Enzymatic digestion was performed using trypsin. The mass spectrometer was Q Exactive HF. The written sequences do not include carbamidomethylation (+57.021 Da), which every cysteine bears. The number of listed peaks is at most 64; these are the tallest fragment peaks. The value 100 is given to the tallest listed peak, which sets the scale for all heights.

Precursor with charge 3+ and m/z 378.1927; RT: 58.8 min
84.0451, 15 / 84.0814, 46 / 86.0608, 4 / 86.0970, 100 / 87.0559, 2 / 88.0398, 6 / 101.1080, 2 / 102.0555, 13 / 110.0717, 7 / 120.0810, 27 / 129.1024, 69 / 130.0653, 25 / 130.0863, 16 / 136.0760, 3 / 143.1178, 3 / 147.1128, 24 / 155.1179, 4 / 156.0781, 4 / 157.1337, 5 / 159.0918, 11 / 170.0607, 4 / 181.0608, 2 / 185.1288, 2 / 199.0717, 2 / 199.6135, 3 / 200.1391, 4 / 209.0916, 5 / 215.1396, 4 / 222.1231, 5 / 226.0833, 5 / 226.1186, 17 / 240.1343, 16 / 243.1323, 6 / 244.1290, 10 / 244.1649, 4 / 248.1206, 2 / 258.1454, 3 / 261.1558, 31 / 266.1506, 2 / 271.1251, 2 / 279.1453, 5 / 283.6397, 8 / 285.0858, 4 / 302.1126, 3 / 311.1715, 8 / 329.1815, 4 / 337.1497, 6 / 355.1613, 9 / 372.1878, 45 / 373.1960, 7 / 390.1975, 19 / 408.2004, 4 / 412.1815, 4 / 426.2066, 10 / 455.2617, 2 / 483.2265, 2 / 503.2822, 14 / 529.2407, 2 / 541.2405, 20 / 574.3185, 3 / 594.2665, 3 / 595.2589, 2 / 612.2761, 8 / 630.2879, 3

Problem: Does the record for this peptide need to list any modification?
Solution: None.

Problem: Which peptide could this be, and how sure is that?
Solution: EKWDALENK
Estimated probability: 99%

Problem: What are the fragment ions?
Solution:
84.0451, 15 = imm. E-H2O / 84.0814, 46 = imm. K-NH3 / 86.0608, 4 = ? / 86.0970, 100 = imm. L/I / 87.0559, 2 = imm. N / 88.0398, 6 = imm. D / 101.1080, 2 = imm. K / 102.0555, 13 = a1 / 110.0717, 7 = ? / 120.0810, 27 = ? / 129.1024, 69 = y1-H2O / 130.0653, 25 = ? / 130.0863, 16 = y1-NH3 / 136.0760, 3 = ? / 143.1178, 3 = ? / 147.1128, 24 = y1 / 155.1179, 4 = ? / 156.0781, 4 = ? / 157.1337, 5 = AL-CO internal / 159.0918, 11 = imm. W / 170.0607, 4 = ? / 181.0608, 2 = ? / 185.1288, 2 = AL internal / 199.0717, 2 = ? / 199.6135, 3 = ? / 200.1391, 4 = ? / 209.0916, 5 = ? / 215.1396, 4 = LE-CO internal / 222.1231, 5 = ? / 226.0833, 5 = ? / 226.1186, 17 = ? / 240.1343, 16 = b2-H2O / 243.1323, 6 = LE internal / 244.1290, 10 = y2-NH3 / 244.1649, 4 = ? / 248.1206, 2 = ? / 258.1454, 3 = b2 / 261.1558, 31 = y2 / 266.1506, 2 = ? / 271.1251, 2 = b4-H2O²⁺ / 279.1453, 5 = ? / 283.6397, 8 = ? / 285.0858, 4 = ? / 302.1126, 3 = WD internal / 311.1715, 8 = ? / 329.1815, 4 = ? / 337.1497, 6 = ? / 355.1613, 9 = ? / 372.1878, 45 = b6²⁺ / 373.1960, 7 = ? / 390.1975, 19 = y3 / 408.2004, 4 = ? / 412.1815, 4 = ? / 426.2066, 10 = ? / 455.2617, 2 = ? / 483.2265, 2 = ? / 503.2822, 14 = y4 / 529.2407, 2 = ? / 541.2405, 20 = b4-H2O / 574.3185, 3 = y5 / 594.2665, 3 = ? / 595.2589, 2 = ? / 612.2761, 8 = b5-H2O / 630.2879, 3 = b5

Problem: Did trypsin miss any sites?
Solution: The count is 1, after K2.

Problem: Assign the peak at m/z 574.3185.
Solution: m/z 574.3185 is labelled y5, which refers to the last 5 residues (ALENK), charge 1+.

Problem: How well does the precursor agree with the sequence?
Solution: The error is +0.2 ppm relative to the theoretical m/z of 378.1926.

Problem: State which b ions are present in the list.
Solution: b2, b5 and b6.